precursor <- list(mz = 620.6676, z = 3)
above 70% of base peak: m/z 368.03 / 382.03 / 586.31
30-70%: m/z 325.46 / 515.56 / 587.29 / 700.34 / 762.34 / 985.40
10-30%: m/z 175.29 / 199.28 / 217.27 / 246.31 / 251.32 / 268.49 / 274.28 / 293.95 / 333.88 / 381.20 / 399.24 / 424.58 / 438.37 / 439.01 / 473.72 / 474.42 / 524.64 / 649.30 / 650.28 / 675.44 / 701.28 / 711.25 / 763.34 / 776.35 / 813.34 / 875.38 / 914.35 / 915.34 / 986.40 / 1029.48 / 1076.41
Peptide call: LHFHNIIATLNPNAER (near certain)
Elemental formula: C83H130N26O23
Error: +0.4 ppm
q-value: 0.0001
Neutral mass: 1858.981 Da
Stretches of unproven order: L1-N5, P12-E15
Ions assigned:
175.29: y(1)
325.46: b(5)^2+
382.03: b(6)^2+
438.37: b(7)^2+
473.72: b(8)^2+
524.64: b(9)^2+
586.31: y(5)
587.29: y(5) M+1
649.30: b(5)
650.28: b(5) M+1
700.34: y(6)
701.28: y(6) M+1
762.34: b(6)
763.34: b(6) M+1
813.34: y(7)
875.38: b(7)
914.35: y(8)
915.34: y(8) M+1
985.40: y(9)
986.40: y(9) M+1
1029.48: b(9)-H2O

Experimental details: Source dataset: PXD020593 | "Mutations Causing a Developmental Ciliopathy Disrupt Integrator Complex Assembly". Organisms in this study: Drosophila melanogaster and Homo sapiens. Sample details: strain: S2. Protease: trypsin. For these measurements the instrument was Orbitrap Fusion. The fragment scans are low resolution (about ±0.5 m/z).